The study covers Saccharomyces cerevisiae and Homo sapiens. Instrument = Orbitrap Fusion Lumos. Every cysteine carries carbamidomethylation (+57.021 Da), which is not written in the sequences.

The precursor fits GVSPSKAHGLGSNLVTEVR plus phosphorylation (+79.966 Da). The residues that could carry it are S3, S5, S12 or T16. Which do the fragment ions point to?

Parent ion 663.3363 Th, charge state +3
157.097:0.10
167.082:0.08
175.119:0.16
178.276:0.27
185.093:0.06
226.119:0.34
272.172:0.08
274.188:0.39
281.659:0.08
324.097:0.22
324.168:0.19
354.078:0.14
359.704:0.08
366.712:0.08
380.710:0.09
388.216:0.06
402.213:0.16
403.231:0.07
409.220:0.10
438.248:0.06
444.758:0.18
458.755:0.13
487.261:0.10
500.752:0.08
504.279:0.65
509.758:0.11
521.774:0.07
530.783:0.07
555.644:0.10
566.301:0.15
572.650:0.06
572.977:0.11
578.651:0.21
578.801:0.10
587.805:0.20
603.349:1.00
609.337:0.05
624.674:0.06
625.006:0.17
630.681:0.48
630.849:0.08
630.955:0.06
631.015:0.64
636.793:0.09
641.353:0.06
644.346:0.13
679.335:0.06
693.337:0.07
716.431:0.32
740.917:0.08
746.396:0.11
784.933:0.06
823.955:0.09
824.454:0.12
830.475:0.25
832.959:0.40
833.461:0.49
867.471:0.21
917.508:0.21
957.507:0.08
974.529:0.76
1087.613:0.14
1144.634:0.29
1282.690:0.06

The answer is S3, corresponding to GVS(+79.97)PSKAHGLGSNLVTEVR. Take b3 at 324.097 and y16²⁺ at 832.959: this evidence fits S3 and not S5. S3 fits b3 at 324.097, y16²⁺ at 832.959 and y11 at 1144.634; the alternative, S12, fails to. S3, not T16, is consistent with y4 at 504.279, y5 at 603.349 and y16²⁺ at 832.959.

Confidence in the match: 0.99
Matched peaks: {"y5": 603.349, "y9": 974.529, "y4": 504.279, "precursor-H3PO4³⁺+i": 631.015, "y16²⁺+i": 833.461, "precursor-H3PO4³⁺": 630.681, "y16²⁺": 832.959, "y2": 274.188, "b3-H3PO4": 226.119, "y6": 716.431, "y11": 1144.634, "y7": 830.475, "b3": 324.097, "y8": 917.508, "y17-H3PO4²⁺": 867.471, "b13-H3PO4²⁺": 587.805, "b9-H3PO4²⁺": 402.213, "y1": 175.119, "y10": 1087.613, "b10-H3PO4²⁺": 458.755, "b14-H3PO4²⁺": 644.346, "y16-NH3²⁺": 824.454, "b8-H3PO4": 746.396, "b2": 157.097, "y16³⁺": 555.644, "y16-H2O²⁺": 823.955, "b13²⁺": 636.793, "y9-NH3": 957.507, "y14²⁺": 740.917, "internal PS-H2O": 167.082, "b12-H3PO4²⁺": 530.783, "y3": 403.231, "b14²⁺": 693.337, "y12²⁺": 641.353, "internal PS": 185.093, "b7-H3PO4": 609.337}